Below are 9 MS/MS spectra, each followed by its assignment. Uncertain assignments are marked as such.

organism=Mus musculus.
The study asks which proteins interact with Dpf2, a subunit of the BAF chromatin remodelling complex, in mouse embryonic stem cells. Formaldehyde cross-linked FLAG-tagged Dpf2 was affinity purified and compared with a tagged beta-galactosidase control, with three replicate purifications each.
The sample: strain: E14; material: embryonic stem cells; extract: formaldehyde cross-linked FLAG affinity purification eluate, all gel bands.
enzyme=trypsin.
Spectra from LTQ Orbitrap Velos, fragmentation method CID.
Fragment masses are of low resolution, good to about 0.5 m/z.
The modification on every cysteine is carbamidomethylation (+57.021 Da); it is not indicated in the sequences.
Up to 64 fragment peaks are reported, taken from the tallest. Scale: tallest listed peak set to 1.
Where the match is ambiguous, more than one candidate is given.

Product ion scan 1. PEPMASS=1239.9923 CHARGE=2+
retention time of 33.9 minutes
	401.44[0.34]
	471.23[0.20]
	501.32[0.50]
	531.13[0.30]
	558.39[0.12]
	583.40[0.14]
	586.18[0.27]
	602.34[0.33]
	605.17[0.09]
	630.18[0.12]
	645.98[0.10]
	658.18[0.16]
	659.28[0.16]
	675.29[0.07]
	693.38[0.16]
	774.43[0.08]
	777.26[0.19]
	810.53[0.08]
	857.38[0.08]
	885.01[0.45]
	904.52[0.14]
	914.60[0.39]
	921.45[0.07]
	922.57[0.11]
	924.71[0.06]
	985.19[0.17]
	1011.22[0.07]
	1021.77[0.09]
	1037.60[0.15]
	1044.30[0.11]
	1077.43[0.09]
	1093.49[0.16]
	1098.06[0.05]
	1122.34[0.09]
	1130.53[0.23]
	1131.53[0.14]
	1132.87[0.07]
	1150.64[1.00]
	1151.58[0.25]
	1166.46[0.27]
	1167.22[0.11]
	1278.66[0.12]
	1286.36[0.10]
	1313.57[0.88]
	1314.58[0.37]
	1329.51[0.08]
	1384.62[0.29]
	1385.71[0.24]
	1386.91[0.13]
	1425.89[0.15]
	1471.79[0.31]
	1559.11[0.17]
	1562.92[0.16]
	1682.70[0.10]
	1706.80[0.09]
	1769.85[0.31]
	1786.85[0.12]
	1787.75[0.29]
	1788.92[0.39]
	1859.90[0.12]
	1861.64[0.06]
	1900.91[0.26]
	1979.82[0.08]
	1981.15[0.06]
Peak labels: 501.32: y4; 602.34: y5 +T; 774.43: y7 +GD; 921.45: y8 +F; 1093.49: y10 +GD; 1150.64: y11 +G; 1313.57: y12 +Y; 1384.62: y13 +A; 1471.79: y14 +S; 1786.85: y16 +PW[Dioxidation]; 1900.91: y17 +N; 693.38: b6; 1166.46: b10; 1329.51: b11 +Y; 904.52: y8-NH3; 885.01: y16-H2O²⁺; 675.29: b6-H2O; 1077.43: b9-H2O; 1151.58: y11+i; 1314.58: y12+i; 1385.71: y13+i
Sequence: YDENGNPW[Dioxidation]SAYGGDFGDTPNDR
P(correct): 0.85
Error: +2.7 ppm
Protein: Beta-galactosidase (lacZ, P00722)
Position in protein: 579-600
Observed mass: 2477.970 Da

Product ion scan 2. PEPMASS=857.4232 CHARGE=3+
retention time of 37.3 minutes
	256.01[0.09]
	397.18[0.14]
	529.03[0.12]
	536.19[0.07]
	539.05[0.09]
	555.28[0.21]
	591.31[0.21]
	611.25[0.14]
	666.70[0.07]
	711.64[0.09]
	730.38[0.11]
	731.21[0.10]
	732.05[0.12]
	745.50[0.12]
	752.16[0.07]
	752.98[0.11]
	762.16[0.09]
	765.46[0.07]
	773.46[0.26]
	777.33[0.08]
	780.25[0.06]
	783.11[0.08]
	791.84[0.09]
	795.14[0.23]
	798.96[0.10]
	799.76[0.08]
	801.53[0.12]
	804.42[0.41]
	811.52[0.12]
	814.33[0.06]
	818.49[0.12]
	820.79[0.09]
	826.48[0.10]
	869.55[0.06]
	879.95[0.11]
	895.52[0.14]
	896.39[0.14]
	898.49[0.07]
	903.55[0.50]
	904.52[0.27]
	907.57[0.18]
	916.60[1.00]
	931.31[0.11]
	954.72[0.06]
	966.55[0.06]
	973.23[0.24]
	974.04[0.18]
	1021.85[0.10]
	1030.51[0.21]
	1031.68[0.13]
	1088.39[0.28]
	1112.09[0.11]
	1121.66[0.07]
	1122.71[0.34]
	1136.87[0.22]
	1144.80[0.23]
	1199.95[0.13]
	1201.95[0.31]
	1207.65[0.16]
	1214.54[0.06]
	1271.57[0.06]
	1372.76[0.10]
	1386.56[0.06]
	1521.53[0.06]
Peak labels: 903.55: y7; 730.38: y12²⁺; 795.14: y13²⁺ +E; 916.60: y16²⁺ +GVS; 973.23: y17²⁺ +I; 1030.51: y18²⁺ +D; 1201.95: y21²⁺ +LDN; 801.53: y21³⁺; 397.18: b4; 895.52: b9; 777.33: b15²⁺; 907.57: y16-H2O²⁺; 711.64: b14-H2O²⁺; 966.55: b19-H2O²⁺; 904.52: y7+i
Sequence: APLDNDIGVSEATRIDPNAW[Dioxidation]VER
P(correct): 0.80
Observed mass: 2569.248 Da

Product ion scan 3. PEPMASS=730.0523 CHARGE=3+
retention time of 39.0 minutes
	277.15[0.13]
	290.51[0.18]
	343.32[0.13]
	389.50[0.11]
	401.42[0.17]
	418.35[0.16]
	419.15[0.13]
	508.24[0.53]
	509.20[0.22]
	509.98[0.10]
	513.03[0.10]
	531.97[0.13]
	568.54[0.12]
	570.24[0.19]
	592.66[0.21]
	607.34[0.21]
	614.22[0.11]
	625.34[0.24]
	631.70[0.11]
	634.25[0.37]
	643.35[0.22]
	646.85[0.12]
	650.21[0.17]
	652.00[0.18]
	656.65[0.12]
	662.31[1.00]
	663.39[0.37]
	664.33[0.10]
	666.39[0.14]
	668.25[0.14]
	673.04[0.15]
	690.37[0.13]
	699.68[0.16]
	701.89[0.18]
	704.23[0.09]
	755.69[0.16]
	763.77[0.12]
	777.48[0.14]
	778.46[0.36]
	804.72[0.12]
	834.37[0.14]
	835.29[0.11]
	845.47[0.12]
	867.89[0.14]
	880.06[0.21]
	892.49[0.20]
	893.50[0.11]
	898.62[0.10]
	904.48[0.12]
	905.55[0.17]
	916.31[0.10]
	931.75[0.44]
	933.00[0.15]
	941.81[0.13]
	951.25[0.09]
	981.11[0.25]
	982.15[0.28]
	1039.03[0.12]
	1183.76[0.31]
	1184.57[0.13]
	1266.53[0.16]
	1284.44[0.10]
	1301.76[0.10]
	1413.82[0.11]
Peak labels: 662.31: y5; 904.48: y7 +EI; 531.97: y9²⁺ +SA; 508.24: y12³⁺ +KLW[Dioxidation]; 931.75: y15²⁺ +ENP; 981.11: y16²⁺ +V; 570.24: b5; 607.34: b10²⁺; 1413.82: b12 +AE; 763.77: b13²⁺ +I; 777.48: b7-H2O; 778.46: b7-NH3; 634.25: b11-H2O²⁺ or b11-NH3²⁺; 663.39: y5+i
Sequence: LNVENPKLW[Dioxidation]SAEIPNLYR
P(correct): 0.35
Observed mass: 2187.135 Da

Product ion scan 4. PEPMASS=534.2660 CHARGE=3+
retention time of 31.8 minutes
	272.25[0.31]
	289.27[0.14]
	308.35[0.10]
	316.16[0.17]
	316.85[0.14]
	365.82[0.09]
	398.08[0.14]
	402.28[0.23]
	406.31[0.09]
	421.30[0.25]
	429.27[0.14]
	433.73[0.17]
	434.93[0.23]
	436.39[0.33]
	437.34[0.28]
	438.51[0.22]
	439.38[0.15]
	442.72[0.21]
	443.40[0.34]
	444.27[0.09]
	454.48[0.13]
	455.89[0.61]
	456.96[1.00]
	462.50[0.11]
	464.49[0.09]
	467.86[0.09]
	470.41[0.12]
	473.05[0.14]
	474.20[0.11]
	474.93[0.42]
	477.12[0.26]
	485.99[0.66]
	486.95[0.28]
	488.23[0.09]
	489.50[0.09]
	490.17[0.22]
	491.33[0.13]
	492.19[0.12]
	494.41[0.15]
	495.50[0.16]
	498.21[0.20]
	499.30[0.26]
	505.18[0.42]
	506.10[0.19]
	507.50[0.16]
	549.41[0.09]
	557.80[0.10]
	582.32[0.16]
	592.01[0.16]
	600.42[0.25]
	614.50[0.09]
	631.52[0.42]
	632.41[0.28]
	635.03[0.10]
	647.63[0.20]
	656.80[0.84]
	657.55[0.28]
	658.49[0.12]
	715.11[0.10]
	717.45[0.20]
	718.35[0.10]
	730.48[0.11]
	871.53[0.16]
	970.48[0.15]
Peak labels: nothing assigned
Sequence: unassigned
Observed mass: 1599.776 Da

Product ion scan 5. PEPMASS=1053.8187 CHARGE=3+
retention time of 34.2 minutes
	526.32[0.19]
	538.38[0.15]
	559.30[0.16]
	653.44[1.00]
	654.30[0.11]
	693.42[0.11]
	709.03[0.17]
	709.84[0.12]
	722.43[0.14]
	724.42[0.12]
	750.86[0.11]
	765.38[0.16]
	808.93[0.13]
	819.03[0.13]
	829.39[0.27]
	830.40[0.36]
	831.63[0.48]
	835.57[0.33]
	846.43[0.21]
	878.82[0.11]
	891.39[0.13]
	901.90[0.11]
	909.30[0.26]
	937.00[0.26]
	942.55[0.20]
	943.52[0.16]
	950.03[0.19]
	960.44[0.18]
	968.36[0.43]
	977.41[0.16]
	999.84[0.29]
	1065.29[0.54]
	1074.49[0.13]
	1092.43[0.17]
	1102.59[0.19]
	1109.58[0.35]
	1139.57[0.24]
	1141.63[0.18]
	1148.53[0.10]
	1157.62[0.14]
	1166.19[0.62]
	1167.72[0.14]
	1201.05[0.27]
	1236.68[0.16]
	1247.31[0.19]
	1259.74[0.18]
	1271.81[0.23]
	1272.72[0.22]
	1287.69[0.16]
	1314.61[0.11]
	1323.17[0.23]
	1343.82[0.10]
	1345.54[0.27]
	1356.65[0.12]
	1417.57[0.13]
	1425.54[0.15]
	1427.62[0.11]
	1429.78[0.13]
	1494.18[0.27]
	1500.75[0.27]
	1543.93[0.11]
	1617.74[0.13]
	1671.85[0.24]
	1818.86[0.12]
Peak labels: 829.39: y6; 942.55: y7 +I; 1271.81: y10 +TDI; 830.40: y14²⁺; 1259.74: y23²⁺; 1500.75: b15; 750.86: b15²⁺; 1109.58: b22²⁺; 1166.19: b23²⁺ +I; 1287.69: a12; 722.43: b7-NH3 or y12²⁺; 1429.78: b14 or y26²⁺; 1272.72: y10+i
Sequence: SVDPSRPVQYEGGGADTTATDIICPM[Dioxidation]YAR
P(correct): 0.35
Observed mass: 3158.434 Da

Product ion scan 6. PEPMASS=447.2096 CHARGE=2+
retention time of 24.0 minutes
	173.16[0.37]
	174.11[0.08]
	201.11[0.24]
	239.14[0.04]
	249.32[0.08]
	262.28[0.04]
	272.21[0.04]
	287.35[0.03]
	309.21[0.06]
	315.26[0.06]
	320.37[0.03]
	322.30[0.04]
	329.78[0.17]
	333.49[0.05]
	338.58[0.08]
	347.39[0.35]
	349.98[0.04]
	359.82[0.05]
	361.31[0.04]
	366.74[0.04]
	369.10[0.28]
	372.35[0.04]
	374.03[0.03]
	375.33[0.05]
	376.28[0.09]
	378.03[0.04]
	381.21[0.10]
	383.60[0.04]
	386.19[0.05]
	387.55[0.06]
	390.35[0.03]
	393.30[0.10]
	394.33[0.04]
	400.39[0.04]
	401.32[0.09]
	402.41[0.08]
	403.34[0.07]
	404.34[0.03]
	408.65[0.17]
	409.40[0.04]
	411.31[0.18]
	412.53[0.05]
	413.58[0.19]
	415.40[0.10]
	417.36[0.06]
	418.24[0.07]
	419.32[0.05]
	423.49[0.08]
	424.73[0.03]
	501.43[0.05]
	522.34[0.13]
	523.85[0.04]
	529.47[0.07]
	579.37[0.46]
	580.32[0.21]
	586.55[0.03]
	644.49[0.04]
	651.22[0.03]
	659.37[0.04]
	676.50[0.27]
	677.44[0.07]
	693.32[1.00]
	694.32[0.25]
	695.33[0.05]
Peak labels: 393.30: y2 +W[Dioxidation]R; 522.34: y3 +E; 579.37: y4 +G; 693.32: y5 +N; 347.39: y5²⁺; 201.11: b2 +SL; 315.26: b3 +N; 372.35: b4 +G; 501.43: b5 +E; 376.28: y2-NH3; 173.16: a2; 287.35: a3; 580.32: y4+i; 694.32: y5+i
Sequence: SLNGEW[Dioxidation]R
P(correct): 0.90
Error: +0.8 ppm
Protein: Beta-galactosidase (lacZ, P00722)
Position in protein: 54-60
Observed mass: 892.405 Da

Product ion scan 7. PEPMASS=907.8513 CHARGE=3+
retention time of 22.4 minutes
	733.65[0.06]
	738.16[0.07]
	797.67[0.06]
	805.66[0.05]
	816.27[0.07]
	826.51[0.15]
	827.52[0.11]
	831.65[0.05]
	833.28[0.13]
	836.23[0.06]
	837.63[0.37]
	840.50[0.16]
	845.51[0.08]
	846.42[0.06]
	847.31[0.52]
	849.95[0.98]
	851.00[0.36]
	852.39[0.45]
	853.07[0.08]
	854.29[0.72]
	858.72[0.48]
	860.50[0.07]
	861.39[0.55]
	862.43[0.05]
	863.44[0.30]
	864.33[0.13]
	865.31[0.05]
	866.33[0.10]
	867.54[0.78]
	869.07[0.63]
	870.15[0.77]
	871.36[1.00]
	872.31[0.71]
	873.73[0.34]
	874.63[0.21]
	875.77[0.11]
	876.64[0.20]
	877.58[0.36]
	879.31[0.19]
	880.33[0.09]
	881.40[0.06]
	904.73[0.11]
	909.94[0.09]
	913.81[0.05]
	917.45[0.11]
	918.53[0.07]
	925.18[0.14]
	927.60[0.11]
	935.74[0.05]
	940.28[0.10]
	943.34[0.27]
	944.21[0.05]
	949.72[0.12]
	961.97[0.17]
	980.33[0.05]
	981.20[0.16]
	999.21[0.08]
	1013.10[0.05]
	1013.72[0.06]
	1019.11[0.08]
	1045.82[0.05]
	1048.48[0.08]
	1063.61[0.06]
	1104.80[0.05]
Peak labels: nothing assigned
Sequence: no reliable match
Observed mass: 2720.532 Da

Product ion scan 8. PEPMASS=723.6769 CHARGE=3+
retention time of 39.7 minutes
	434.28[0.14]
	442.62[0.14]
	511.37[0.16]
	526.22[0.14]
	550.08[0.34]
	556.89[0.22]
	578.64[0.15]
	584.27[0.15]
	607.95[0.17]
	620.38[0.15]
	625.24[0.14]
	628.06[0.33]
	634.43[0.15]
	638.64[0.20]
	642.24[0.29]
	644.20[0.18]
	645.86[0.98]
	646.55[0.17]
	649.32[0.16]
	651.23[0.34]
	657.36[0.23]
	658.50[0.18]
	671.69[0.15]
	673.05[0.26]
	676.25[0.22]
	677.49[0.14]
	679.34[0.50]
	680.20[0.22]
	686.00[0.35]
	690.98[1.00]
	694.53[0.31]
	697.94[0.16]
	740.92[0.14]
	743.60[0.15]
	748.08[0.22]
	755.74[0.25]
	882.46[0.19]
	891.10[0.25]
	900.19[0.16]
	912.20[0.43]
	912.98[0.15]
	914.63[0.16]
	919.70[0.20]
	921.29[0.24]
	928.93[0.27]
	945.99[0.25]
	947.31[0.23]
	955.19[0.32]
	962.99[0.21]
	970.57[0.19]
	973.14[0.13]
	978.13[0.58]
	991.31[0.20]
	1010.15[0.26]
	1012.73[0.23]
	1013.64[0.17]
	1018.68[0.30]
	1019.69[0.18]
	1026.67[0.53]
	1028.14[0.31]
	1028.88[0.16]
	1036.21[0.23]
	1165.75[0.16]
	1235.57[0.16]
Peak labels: 550.08: y4; 651.23: y5 +T; 628.06: b6; 694.53: b13²⁺
Sequence: AEENALQQKACGSETM[Oxidation]QKK as its M+2 isotope
P(correct): 0.55
Observed mass: 2168.009 Da (M+2 peak)

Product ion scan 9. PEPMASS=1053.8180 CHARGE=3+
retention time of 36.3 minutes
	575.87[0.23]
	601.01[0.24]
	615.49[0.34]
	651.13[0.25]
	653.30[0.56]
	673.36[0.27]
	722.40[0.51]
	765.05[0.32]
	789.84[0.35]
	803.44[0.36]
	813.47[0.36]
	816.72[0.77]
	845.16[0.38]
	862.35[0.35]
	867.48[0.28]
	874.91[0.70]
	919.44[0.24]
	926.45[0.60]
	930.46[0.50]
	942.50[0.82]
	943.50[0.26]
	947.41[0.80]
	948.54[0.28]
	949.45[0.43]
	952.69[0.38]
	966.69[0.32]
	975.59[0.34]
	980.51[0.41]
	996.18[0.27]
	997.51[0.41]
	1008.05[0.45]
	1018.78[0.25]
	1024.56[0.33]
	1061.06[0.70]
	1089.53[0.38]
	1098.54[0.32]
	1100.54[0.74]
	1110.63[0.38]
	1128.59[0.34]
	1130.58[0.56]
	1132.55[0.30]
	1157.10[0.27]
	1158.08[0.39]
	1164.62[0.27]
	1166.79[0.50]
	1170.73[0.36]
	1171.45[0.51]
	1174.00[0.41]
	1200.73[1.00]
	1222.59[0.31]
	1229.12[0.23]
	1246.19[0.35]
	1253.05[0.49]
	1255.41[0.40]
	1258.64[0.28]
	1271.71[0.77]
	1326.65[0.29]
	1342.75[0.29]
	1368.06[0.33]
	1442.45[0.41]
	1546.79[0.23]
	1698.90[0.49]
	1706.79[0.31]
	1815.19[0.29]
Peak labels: 653.30: y5; 813.47: y6 +C; 926.45: y7 +I; 1255.41: y10 +TDI; 1326.65: y11 +A; 765.05: y13²⁺ +TT; 1008.05: y19²⁺; 1089.53: y20²⁺ +Y; 816.72: b16²⁺; 1061.06: b21²⁺; 1174.00: b23²⁺ +II
Sequence: SVDP[Oxidation]SRPVQYEGGGADTTATDIICPM[Oxidation]YAR
P(correct): 0.15
Runners-up: SVDPSRP[Oxidation]VQYEGGGADTTATDIICPM[Oxidation]YAR (prob. 0.15)
Observed mass: 3158.432 Da